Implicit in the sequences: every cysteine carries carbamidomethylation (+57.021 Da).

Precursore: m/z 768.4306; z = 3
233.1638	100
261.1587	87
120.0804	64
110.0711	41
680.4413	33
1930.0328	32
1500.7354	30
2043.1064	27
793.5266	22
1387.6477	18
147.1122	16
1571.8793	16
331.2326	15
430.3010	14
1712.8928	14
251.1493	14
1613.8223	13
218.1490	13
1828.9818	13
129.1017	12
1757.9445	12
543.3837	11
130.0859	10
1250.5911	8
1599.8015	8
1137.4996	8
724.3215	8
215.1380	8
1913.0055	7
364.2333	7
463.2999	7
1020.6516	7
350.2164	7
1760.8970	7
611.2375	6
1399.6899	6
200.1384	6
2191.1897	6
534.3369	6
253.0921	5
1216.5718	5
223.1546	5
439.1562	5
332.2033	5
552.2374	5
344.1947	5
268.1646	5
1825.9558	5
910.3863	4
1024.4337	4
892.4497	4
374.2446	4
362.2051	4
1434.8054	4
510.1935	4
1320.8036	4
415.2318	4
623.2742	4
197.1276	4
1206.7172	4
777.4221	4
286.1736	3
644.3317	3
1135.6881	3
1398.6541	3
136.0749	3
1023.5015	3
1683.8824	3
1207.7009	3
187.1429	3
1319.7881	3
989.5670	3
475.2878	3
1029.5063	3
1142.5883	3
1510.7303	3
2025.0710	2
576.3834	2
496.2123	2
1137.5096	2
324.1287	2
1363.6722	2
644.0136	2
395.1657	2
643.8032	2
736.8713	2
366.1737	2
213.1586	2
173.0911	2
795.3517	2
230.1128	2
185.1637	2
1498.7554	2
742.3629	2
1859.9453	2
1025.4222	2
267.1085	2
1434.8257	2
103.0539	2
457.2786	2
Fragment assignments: 147.1122 is y1, 218.1490 is y2, 331.2326 is y3, 430.3010 is y4, 543.3837 is y5, 680.4413 is y6, 793.5266 is y7, 1020.6516 is y9, 1135.6881 is y10, 1206.7172 is y11, 1319.7881 is y12, 1434.8257 is y13, 1571.8793 is y14, 1757.9445 is y16, 1828.9818 is y17, 1930.0328 is y18, 644.0136 is y18+++, 2043.1064 is y19, 261.1587 is b2, 374.2446 is b3, 475.2878 is b4, 1760.8970 is b16, 129.1017 is y1-H2O, 130.0859 is y1-NH3, 200.1384 is y2-H2O, 1913.0055 is y18-NH3, 457.2786 is b4-H2O, 233.1638 is a2, 173.0911 is internal TA, 185.1637 is internal LV-CO, 187.1429 is internal IT-CO, 197.1276 is internal IT-H2O, 213.1586 is internal LV, 215.1380 is internal IT, 223.1546 is internal IH-CO, 230.1128 is internal TAG, 251.1493 is internal IH, 253.0921 is internal HD, 267.1085 is internal EH, 268.1646 is internal ITA-H2O, 286.1736 is internal ITA, 324.1287 is internal GEH, 344.1947 is internal FIT-H2O, 350.2164 is internal HLV, 362.2051 is internal FIT, 364.2333 is internal IIH, 366.1737 is internal HDL, 395.1657 is internal AGEH, 439.1562 is internal GEHD, 463.2999 is internal IHLV, 110.0711 is imm H, 120.0804 is imm F
What it could be:
1) IFITAGEHDLADNIIHLVLAK | 99%
Precursor mass error: +0.6 ppm
Matched intensity: 74%
Bonds covered: 17 of 20
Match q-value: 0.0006
Stretches of unproven order: I1-F2, G6-E7, N13-I14

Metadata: Peptides were produced with trypsin as the protease. Mass spectrometer: Q Exactive. The software merged each recognised isotope cluster into one peak at charge 1.